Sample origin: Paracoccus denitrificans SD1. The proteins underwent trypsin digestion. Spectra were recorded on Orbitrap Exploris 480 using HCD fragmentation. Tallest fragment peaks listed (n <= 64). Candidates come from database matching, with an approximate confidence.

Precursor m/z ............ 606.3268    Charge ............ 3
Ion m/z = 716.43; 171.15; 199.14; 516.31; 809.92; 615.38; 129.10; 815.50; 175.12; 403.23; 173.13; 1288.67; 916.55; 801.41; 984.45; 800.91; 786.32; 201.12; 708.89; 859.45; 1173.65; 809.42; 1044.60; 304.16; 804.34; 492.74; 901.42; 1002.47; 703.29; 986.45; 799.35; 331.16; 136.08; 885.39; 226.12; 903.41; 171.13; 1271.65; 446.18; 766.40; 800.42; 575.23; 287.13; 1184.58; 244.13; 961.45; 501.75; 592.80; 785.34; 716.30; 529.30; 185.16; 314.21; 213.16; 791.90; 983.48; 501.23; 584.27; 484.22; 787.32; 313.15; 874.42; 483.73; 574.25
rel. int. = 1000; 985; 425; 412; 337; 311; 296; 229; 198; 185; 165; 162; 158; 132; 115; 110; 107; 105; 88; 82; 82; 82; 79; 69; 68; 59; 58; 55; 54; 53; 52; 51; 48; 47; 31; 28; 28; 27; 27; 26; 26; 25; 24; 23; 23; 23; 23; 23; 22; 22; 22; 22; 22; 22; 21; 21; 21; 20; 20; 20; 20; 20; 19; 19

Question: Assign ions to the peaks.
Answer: 175.12 is y1, 304.16 is y2, 403.23 is y3, 516.31 is y4, 615.38 is y5, 716.43 is y6, 815.50 is y7, 916.55 is y8, 1044.60 is y9, 1173.65 is y10, 1288.67 is y11, 708.89 is y12^2, 766.40 is y13^2, 809.92 is y14^2, 859.45 is y15^2, 199.14 is b2, 529.30 is b5, 901.42 is b8, 1002.47 is b9, 501.75 is b9^2, 287.13 is y2-17, 1271.65 is y11-17, 800.91 is y14-18^2, 801.41 is y14-17^2, 492.74 is b9-18^2, 1184.58 is b11-18, 592.80 is b11-18^2, 171.15 is a2, 173.13 is TV-28 internal, 185.16 is VL-28 internal, 201.12 is TV internal, 213.16 is VL internal, 244.13 is DK internal, 313.15 is SDK-18 internal, 314.21 is TVL internal, 331.16 is SDK internal, 446.18 is SDKN[Deamidated] internal, 501.23 is KN[Deamidated]EQ internal

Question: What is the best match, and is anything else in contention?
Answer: VVSDKN[Deamidated]EQTVTVLVER [0.99]

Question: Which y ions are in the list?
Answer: y1, y2, y3, y4, y5, y6, y7, y8, y9, y10, y11, y12, y13, y14 and y15.

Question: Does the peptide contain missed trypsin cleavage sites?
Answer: Cleavage was missed after K5, for a total of 1.

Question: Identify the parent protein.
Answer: Small ribosomal subunit protein uS17 (rpsQ, A1B036), residues 10 to 25.

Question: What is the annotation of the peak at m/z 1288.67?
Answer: That's y11 at m/z 1288.67, in other words the last 11 residues (NEQTVTVLVER), charge 1+.